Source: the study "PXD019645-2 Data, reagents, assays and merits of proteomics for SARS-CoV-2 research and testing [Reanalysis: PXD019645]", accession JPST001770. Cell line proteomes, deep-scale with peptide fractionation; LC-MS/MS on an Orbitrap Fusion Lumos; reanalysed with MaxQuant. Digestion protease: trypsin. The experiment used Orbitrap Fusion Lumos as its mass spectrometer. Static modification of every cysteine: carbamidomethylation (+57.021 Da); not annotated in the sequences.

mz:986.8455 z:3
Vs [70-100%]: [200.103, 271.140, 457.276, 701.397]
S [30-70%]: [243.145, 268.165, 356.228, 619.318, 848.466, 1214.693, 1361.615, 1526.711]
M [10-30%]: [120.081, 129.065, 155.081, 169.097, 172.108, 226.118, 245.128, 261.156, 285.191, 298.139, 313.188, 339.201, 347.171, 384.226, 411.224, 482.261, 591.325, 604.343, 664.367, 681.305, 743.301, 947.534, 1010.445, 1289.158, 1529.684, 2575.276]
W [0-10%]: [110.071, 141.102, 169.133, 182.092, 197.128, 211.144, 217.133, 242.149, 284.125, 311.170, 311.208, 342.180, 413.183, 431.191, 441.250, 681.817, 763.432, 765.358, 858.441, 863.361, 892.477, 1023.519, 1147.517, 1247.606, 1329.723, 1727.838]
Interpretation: AGAALPAELAHPAAECVDPAVVFPFPVNK
Probability correct: 90%
PTMs: only the fixed ones
Chemical formula: C136H208N34O38S
Calculated mass: 2957.5109 Da
Precursor error: +1.3 ppm
Bond coverage: 12 of 28
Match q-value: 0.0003
Neutral mass: 2957.515 Da
Order not shown by the fragments: A1-G2, P6-V17, P19-V21, P26-V27, N28-K29
Annotation: 457.276 is y4+; 271.140 is b4+; 200.103 is b3+; 701.397 is y6+; 848.466 is y7+; 1214.693 is y11+; 619.318 is internal PAELAH; 356.228 is a5+; 268.165 is internal PAV; 243.145 is y2-H2O+; 261.156 is y2+; 120.081 is immonium F; 947.534 is y8+; 169.097 is internal PA; 313.188 is internal GAAL; 482.261 is internal PAELA; 384.226 is b5+; 298.139 is internal PAE; 172.108 is a3+; 129.065 is b2+; 604.343 is y5+; 245.128 is internal FP; 411.224 is internal LPAE; 284.125 is internal DPA; 197.128 is internal PV; 1329.723 is y12+; 311.170 is internal PVN; 217.133 is internal FP-CO; 182.092 is b3-H2O+; 342.180 is internal PFP; 141.102 is internal PA-CO; 441.250 is internal PFPV; 211.144 is internal LP; 110.071 is immonium H; 169.133 is internal PV-CO